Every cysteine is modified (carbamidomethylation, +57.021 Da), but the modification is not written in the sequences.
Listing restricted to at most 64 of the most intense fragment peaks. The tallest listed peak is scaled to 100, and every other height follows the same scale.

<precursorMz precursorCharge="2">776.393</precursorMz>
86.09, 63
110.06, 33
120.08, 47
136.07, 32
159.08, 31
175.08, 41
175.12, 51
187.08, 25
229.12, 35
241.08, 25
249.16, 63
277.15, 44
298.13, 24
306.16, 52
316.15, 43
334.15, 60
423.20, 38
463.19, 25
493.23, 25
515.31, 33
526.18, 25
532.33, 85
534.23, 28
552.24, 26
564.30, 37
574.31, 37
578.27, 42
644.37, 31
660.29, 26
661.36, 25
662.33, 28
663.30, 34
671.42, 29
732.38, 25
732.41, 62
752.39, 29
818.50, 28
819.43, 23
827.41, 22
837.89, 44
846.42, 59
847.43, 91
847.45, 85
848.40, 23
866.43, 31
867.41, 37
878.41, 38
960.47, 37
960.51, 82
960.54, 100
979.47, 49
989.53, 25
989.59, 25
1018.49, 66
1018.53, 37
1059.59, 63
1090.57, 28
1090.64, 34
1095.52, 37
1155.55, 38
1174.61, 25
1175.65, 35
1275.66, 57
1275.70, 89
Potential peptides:
1) YITDVIDAEPFIR	99%
Modified residues: none; Elemental formula: C72H110N16O22; Theoretical neutral mass: 1550.7981 Da; Matched intensity: 26%; Backbone bonds with an ion: 8 of 12; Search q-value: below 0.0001; Species: Homo sapiens; Neutral mass: 1550.771 Da; Order not fixed by the main ion series: Y1-I2, P10-R13
Peak annotations:
86.09, 63 (unknown)
110.06, 33 (unknown)
120.08, 47 (unknown)
136.07, 32 (Y immonium)
159.08, 31 (unknown)
175.08, 41 (unknown)
175.12, 51 (unknown)
187.08, 25 (unknown)
229.12, 35 (unknown)
241.08, 25 (unknown)
249.16, 63 (a2+)
277.15, 44 (b2+)
298.13, 24 (unknown)
306.16, 52 (unknown)
316.15, 43 (unknown)
334.15, 60 (unknown)
423.20, 38 (unknown)
463.19, 25 (unknown)
493.23, 25 (b4+)
515.31, 33 (y4-NH3+)
526.18, 25 (unknown)
532.33, 85 (y4+)
534.23, 28 (unknown)
552.24, 26 (unknown)
564.30, 37 (unknown)
574.31, 37 (unknown)
578.27, 42 (unknown)
644.37, 31 (unknown)
660.29, 26 (unknown)
661.36, 25 (y5+)
662.33, 28 (unknown)
663.30, 34 (unknown)
671.42, 29 (unknown)
732.38, 25 (unknown)
732.41, 62 (y6+)
752.39, 29 (unknown)
818.50, 28 (unknown)
819.43, 23 (unknown)
827.41, 22 (unknown)
837.89, 44 (unknown)
846.42, 59 (unknown)
847.43, 91 (y7+)
847.45, 85 (unknown)
848.40, 23 (unknown)
866.43, 31 (unknown)
867.41, 37 (unknown)
878.41, 38 (unknown)
960.47, 37 (unknown)
960.51, 82 (y8+)
960.54, 100 (unknown)
979.47, 49 (unknown)
989.53, 25 (unknown)
989.59, 25 (unknown)
1018.49, 66 (unknown)
1018.53, 37 (unknown)
1059.59, 63 (y9+)
1090.57, 28 (unknown)
1090.64, 34 (unknown)
1095.52, 37 (unknown)
1155.55, 38 (unknown)
1174.61, 25 (y10+)
1175.65, 35 (unknown)
1275.66, 57 (y11+)
1275.70, 89 (unknown)

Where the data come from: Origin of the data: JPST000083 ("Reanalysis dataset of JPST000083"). The sample was prepared from Homo sapiens. Experimental condition: strain: 414C2 induced pluripotent stem cell line; material: cells. The protease used was trypsin. Instrument = TripleTOF 5600.